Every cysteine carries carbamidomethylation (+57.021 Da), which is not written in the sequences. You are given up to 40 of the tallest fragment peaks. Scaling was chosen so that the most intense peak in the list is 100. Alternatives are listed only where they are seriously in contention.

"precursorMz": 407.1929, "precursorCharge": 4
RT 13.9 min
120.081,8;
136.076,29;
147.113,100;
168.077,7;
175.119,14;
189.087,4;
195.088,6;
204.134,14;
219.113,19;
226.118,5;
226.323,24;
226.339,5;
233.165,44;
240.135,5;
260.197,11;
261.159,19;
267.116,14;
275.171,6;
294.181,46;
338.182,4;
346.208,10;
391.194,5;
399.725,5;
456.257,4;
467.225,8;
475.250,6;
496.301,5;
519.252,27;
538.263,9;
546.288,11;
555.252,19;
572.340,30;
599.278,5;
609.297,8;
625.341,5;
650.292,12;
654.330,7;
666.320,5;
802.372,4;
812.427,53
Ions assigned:
y1 +R	175.119
y4 +AHL	496.301
y5 +E	625.341
a2	189.087
Likeliest peptide: DTNHGPQNHEAHLR (confidence 0.60); else none of these (confidence 0.40)
Precursor neutral mass: 1624.742 Da

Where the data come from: The material is from Rattus norvegicus. Sample conditions: strain: Brown Norway; material: visual cortex; treatment: orchiectomy. Digestion of the proteins employed trypsin. Mass spectrometer: Orbitrap Exploris 480.